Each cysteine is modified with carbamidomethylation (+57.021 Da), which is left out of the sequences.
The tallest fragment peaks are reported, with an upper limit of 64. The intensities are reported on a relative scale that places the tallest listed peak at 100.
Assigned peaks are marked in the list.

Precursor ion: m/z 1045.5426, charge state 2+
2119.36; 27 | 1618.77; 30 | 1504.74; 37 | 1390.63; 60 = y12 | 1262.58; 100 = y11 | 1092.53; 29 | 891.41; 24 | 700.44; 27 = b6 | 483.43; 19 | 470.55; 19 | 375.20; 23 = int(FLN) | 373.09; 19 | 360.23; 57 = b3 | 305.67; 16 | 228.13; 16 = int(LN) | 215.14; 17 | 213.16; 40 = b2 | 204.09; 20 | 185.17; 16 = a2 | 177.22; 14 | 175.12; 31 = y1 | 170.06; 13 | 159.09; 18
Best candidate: LVFLNLQGNSLCQEEGIR
Posterior probability: 0.90
Modifications: only the fixed ones; Intensity explained: 55%; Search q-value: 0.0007; From protein: Geranylgeranyl transferase type-2 subunit alpha (Rabggta, Q9JHK4); Location: 535-552; Taxon: Mus musculus; Measured neutral mass: 2089.071 Da; Order not fixed by the main ion series: L1-V2, L4-L6, G8-I17

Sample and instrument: This sample is of Mus musculus origin. Conditions of this sample: material: brain tryptic digest; dose: 100 ng peptide injected. Proteins were cut into peptides with trypsin. Acquired on Q Exactive with HCD.